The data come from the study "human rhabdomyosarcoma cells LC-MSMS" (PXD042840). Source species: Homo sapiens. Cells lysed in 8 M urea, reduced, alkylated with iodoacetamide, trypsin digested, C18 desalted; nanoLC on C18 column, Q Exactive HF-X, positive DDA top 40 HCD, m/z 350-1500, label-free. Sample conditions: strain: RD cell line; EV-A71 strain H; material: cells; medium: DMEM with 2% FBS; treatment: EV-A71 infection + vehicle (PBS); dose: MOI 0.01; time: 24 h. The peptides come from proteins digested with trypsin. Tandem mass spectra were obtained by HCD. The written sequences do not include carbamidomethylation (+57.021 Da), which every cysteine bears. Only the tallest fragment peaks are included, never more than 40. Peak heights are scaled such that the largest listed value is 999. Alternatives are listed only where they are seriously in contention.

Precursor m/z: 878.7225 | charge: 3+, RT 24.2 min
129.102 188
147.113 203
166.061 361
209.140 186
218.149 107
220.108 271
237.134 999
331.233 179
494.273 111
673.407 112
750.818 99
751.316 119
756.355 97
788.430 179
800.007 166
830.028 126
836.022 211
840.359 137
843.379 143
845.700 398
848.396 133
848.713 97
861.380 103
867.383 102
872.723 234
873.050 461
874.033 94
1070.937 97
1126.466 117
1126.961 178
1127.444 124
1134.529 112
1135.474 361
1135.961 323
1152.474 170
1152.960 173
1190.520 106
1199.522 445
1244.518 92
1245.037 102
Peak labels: 147.113 y1+, 218.149 y2+, 331.233 y3+, 673.407 y6+, 788.430 y7+, 1134.529 y10+, 1070.937 y18++, 1135.474 y19++, 1199.522 y20++, 800.007 y20+++, 845.700 y21+++, 237.134 b2+, 494.273 b4+, 750.818 b12++, 1152.474 b19++, 1244.518 b21++, 129.102 y1-H2O+, 1126.466 y19-H2O++, 1126.961 y19-NH3++, 1190.520 y20-H2O++, 209.140 a2+, 872.723 precursor-H2O+++, 873.050 precursor-NH3+++, 751.316 b12++ isotope
Assignment: VHKECCHGDLLECADDRADLAK and a sodium ion in place of a proton (+21.982 Da), position not fixed by the fragments (tentative)
Neutral mass: 2633.146 Da